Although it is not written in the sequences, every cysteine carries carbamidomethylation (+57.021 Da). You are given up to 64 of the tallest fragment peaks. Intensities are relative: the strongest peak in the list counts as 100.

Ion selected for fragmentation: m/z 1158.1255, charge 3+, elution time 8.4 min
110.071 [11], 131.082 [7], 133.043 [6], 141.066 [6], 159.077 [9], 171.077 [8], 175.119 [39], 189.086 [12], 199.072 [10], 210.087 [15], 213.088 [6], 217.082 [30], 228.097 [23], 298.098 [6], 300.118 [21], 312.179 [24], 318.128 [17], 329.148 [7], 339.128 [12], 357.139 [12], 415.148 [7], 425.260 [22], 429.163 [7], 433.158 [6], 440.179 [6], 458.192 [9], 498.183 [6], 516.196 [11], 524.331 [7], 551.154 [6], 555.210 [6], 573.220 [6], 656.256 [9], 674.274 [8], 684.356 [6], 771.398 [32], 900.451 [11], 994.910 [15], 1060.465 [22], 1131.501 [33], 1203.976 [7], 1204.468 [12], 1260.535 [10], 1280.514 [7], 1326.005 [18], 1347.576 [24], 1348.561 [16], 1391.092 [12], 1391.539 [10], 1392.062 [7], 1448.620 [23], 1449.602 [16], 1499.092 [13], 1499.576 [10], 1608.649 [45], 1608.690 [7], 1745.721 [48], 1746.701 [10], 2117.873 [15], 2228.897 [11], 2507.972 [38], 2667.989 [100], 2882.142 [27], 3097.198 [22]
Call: GTSETDTICTCEEGWHCTSEACESCVLHR - 0.99
Mods: only the fixed ones | Calculated mass: 3471.3530 Da | Precursor error: +0.5 ppm | Intensity explained: 80% | Residues whose order the peaks leave open: G1-T2, S3-T5, T7-I8, C11-E12, G14-W15
Annotated peaks: {"110.07": "H immonium", "131.08": "a2", "133.04": "C(cam) immonium", "141.07": "b2-H2O", "159.08": "b2", "171.08": "int. TS-H2O", "175.12": "y1", "189.09": "int. TS", "199.07": "int. SE-H2O", "217.08": "int. SE", "228.10": "b3-H2O", "298.10": "int. HC", "300.12": "int. TSE-H2O", "312.18": "y2", "318.13": "int. TSE", "357.14": "b4-H2O", "425.26": "y3", "433.16": "int. SETD", "458.19": "b5-H2O", "524.33": "y4", "551.15": "int. CTCE", "573.22": "b6-H2O", "674.27": "b7-H2O", "684.36": "y5", "771.40": "y6", "900.45": "y7", "994.91": "y16 2+", "1060.47": "y8", "1131.50": "y9", "1203.98": "y19 2+", "1204.47": "y19 2+ 13C", "1260.54": "y10", "1326.01": "y21-NH3 2+", "1347.58": "y11", "1448.62": "y12", "1499.09": "y24 2+", "1608.65": "y13", "1745.72": "y14", "2117.87": "y17", "2228.90": "y18-H2O", "2507.97": "y20", "2667.99": "y21", "2882.14": "y23"}

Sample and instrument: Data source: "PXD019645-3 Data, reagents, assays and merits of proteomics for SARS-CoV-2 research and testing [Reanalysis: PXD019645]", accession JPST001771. The protease used was trypsin. The data come from Orbitrap Fusion Lumos.